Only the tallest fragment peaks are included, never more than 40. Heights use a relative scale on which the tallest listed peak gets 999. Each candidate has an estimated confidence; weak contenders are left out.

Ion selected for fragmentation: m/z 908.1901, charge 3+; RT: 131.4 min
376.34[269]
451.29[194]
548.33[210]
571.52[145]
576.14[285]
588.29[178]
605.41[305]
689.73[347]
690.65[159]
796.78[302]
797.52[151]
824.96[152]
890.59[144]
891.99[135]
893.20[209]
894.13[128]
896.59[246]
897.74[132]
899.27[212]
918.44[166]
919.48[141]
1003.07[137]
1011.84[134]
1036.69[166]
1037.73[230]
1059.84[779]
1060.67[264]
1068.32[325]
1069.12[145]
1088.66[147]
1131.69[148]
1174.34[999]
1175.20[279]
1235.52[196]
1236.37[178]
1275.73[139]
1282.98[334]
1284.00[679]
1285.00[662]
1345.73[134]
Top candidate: [TMTpro]-APN[Deamidated]ISMPDVDLNLK[TMTpro]GPK[TMTpro]
Certainty: 95%
Close rivals: -
PTMs: a TMTpro tag on the N-terminus, deamidation on N3, a TMTpro tag on K14 and a TMTpro tag on K17; Molecular formula: C103[13C]21H207N23[15N]6O35S; Calculated mass: 2721.5557 Da; Mass error: -2.6 ppm; Explained intensity: 48%; Cleavages seen: 10 of 16; Species: Homo sapiens; Measured neutral mass: 2721.548 Da; Residues whose order the peaks leave open: P2-N3, S5-D8, V9-D10, L11-N12
Explained peaks: 376.34 b1, 451.29 y1, 548.33 y2, 576.14 y5++, 588.29 b3, 605.41 y3, 689.73 y7++, 796.78 y9++, 1003.07 y13-NH3++ or y13-H2O++, 1011.84 y13++, 1037.73 y4, 1059.84 b14++, 1068.32 y14++, 1131.69 b8, 1174.34 y16++, 1345.73 b10

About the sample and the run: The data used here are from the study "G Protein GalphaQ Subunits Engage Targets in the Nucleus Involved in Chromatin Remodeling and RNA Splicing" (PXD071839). Organism: Homo sapiens. Proximity labeling screen to identify signaling partners of the G protein alpha subunit Galphaq in HEK293A cells using TurboID fused to wild-type or constitutively active (Q209L) Galphaq, with a plasma membrane-targeted TurboID-CaaX as a non-specific control, each in triplicate. Biotinylated proteins were captured by streptavidin and quantified by TMT10plex multiplexed LC-MS/MS. Conditions of this sample: strain: HEK293A; material: cells; extract: streptavidin pulldown of biotinylated proteins; multiplexed conditions: Galphaq(Q209L)-TurboID, Galphaq(wild type)-TurboID, TurboID-CaaX control. Proteolytic enzyme: trypsin. Spectra were recorded on Orbitrap Fusion using CID fragmentation. MS2 resolution: low (0.5 m/z tolerance).